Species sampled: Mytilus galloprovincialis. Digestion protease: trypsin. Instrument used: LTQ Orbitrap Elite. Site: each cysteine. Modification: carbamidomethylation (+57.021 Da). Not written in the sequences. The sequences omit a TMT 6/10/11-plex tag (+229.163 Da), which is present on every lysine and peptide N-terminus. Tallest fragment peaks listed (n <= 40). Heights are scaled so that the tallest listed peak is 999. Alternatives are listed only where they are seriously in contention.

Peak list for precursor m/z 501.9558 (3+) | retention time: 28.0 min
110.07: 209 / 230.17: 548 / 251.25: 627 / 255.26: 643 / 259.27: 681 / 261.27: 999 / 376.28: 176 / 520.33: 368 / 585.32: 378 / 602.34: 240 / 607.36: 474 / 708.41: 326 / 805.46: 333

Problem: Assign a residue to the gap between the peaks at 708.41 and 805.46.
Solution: The interval measures 97.05 and matches proline (P), residue mass 97.05.

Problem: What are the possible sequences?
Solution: RSEPPTSGSK
Posterior probability: 0.99
Other contenders: nothing close

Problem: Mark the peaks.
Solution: 230.17 = intact tag | 376.28 = y1 | 520.33 = y3 | 585.32 = b3-NH3 | 602.34 = b3 | 607.36 = y4 | 708.41 = y5 | 805.46 = y6

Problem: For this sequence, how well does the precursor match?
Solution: The theoretical value, m/z 501.9559, yields a relative error of -0.2 ppm.

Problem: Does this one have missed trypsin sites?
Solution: 1 missed, following R1.